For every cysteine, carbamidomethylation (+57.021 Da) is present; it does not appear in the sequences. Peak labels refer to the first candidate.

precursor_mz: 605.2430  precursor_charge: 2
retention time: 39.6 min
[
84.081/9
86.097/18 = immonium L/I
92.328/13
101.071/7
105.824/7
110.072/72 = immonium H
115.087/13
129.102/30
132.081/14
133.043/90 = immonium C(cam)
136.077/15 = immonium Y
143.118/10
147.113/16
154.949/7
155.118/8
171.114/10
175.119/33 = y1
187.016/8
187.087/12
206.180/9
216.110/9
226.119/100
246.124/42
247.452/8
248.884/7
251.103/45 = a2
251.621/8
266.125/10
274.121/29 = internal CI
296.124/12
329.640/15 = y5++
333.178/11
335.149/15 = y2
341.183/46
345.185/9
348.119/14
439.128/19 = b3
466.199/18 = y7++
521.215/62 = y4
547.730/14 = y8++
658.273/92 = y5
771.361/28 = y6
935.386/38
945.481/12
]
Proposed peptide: DYCIHGECR
ID confidence: very strong, 99%
Mods: only the fixed ones; Molecular formula: C48H72N16O17S2; Monoisotopic mass: 1208.4703 Da; Error: +1.0 ppm; Bond coverage: 7 of 8; From protein: Proheparin-binding EGF-like growth factor (Hbegf, Q06186); Residues: 114-122; Neutral mass: 1208.471 Da; Stretches of unproven order: G6-E7

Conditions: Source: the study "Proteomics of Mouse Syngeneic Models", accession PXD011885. This one is from Mus musculus. Sample conditions: strain: LLCsr; tumor type: lung cancer; extract: membrane-enriched fraction. Protein cleavage by trypsin. Mass spectrometer Q Exactive, fragmentation HCD.